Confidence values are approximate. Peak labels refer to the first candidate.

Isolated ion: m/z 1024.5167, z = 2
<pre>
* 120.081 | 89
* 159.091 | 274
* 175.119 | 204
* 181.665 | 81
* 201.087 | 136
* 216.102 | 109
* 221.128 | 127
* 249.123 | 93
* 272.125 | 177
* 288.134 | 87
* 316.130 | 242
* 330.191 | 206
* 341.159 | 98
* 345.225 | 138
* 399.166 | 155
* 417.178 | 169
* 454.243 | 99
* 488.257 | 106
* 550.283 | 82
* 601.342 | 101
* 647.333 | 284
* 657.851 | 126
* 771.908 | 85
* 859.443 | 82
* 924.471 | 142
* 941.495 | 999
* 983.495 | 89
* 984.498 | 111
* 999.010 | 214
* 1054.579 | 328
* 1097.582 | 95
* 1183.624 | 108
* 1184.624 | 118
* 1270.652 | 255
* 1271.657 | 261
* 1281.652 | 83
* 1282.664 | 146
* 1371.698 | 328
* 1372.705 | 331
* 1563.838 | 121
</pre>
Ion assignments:
175.119 y1
488.257 y4
601.342 y5
941.495 y8
1054.579 y9
1183.624 y10
1270.652 y11
1371.698 y12
316.130 b2
417.178 b3
924.471 y8-17
399.166 b3-18
288.134 a2
221.128 int(TF-28)
249.123 int(TF)
341.159 int(PGW)
454.243 int(LPGW)
120.081 Imm-F
159.091 Imm-W
1184.624 y10 13C
1271.657 y11 13C
1372.705 y12 13C
Shortlist:
1. WETFLTSELPGWLQANR, near certain, 99%
Molecular formula: C95H138N24O27
Calculated monoisotopic mass: 2047.0163 Da
Intensity explained: 67%
Cleavages seen: 10 of 16
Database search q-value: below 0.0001
Protein's organism: Mycobacterium tuberculosis
Residues whose order the peaks leave open: W1-E2, F4-L5, P10-W12, Q14-N16
Probably co-isolated: AEAVNPALNALAYAAFDVAR (2+), giving b2 201.087, b3 272.125, y3 345.225, y9 983.495, y12 1281.652

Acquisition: The analysed material came from Mycobacterium tuberculosis H37Rv. Proteins were proteolysed with trypsin. The spectra were recorded on Orbitrap Eclipse.